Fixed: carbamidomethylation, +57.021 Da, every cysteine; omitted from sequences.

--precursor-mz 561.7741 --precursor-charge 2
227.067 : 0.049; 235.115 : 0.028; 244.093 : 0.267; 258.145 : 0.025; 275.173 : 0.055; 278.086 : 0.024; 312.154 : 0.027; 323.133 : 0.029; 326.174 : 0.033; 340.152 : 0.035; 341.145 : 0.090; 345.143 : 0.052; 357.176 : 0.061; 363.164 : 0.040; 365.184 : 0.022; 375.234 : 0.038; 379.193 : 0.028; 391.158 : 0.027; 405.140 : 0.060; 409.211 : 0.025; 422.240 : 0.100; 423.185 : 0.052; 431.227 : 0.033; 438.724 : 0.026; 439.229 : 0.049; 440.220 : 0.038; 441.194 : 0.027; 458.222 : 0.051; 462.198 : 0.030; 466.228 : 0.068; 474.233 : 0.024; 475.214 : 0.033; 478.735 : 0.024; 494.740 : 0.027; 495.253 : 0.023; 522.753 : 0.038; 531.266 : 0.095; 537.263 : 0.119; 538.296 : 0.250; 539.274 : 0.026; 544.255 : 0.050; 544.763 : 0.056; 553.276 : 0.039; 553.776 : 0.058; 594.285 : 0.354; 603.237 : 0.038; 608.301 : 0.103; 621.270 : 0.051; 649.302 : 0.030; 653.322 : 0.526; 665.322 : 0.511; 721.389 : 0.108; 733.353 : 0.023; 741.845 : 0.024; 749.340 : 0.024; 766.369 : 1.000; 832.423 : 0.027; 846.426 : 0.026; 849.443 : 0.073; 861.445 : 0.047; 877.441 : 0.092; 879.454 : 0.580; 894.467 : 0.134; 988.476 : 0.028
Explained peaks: 275.173 y2, 422.240 y3, 537.263 y4, 594.285 y5, 665.322 y6, 766.369 y7, 879.454 y8, 244.093 b2, 357.176 b3, 458.222 b4, 258.145 y2-NH3, 749.340 y7-NH3, 861.445 y8-H2O, 431.227 y8-H2O++, 495.253 y9-H2O++, 227.067 b2-NH3, 340.152 b3-NH3, 441.194 b4-NH3, 391.158 internal DFQ
Candidate sequences:
  DQITAGDFQK, tentative
  DQLTAGDFQK, tentative
I/L variants: identical fragment masses.
Precursor neutral mass: 1121.534 Da

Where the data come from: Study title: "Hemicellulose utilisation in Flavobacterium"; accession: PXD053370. Sample origin: Flavobacterium sp. F52. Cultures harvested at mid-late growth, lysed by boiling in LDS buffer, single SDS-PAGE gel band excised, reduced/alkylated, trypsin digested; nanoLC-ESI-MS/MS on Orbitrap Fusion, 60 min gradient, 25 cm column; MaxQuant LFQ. The digestion used trypsin. Instrument for these spectra: Orbitrap Fusion.